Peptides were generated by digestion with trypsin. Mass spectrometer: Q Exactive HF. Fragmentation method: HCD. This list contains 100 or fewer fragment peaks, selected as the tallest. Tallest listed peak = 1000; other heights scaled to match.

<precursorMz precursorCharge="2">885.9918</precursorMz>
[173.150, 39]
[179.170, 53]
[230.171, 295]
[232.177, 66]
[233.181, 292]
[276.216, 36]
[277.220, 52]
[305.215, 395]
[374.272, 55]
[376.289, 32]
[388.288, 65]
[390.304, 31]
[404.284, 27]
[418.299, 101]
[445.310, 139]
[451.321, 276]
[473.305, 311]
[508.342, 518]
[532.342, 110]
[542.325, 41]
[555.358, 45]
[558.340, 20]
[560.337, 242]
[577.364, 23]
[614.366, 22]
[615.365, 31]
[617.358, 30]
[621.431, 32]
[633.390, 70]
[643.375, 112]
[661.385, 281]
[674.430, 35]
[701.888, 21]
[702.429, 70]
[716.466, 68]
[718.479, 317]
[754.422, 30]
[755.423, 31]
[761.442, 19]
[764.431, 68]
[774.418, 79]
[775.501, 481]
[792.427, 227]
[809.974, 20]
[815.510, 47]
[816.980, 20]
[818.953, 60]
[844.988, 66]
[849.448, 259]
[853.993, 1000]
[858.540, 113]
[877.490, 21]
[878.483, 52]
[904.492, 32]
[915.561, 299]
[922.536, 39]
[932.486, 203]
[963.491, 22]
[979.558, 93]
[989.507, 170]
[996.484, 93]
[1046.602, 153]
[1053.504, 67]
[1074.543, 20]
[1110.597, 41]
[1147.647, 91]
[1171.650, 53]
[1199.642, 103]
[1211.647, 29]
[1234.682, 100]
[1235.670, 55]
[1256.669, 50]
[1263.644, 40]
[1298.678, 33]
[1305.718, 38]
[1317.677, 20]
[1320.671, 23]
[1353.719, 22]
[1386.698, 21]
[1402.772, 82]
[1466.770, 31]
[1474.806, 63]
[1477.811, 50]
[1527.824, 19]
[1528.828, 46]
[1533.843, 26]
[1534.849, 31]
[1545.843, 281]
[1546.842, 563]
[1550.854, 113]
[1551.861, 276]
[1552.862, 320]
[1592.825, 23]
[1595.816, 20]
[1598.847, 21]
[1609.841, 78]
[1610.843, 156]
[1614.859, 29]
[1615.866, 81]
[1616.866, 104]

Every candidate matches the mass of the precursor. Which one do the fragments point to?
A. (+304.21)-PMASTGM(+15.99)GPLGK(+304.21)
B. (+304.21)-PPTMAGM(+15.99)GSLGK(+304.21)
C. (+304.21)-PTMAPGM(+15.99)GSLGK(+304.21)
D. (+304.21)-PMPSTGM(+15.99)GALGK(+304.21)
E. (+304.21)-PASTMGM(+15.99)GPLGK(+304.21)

(+304.21)-PASTMGM(+15.99)GPLGK(+304.21) (E).

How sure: very high, 99%
Ion assignments: 451.321 is y1, 508.342 is y2, 621.431 is y3, 718.479 is y4, 775.501 is y5, 922.536 is y6, 979.558 is y7, 1110.597 is y8, 1211.647 is y9, 1298.678 is y10, 473.305 is b2, 560.337 is b3, 661.385 is b4, 792.427 is b5, 849.448 is b6, 996.484 is b7, 1053.504 is b8, 1263.644 is b10, 1320.671 is b11, 858.540 is y6-CH4SO, 915.561 is y7-CH4SO, 1046.602 is y8-CH4SO, 1147.647 is y9-CH4SO, 1234.682 is y10-CH4SO, 1305.718 is y11-CH4SO, 542.325 is b3-H2O, 643.375 is b4-H2O, 774.418 is b5-H2O, 932.486 is b7-CH4SO, 989.507 is b8-CH4SO, 1199.642 is b10-CH4SO, 1256.669 is b11-CH4SO, 374.272 is a1, 445.310 is a2, 532.342 is a3, 633.390 is a4, 764.431 is a5, 853.993 is precursor-CH4SO^2+, 305.215 is cleaved tag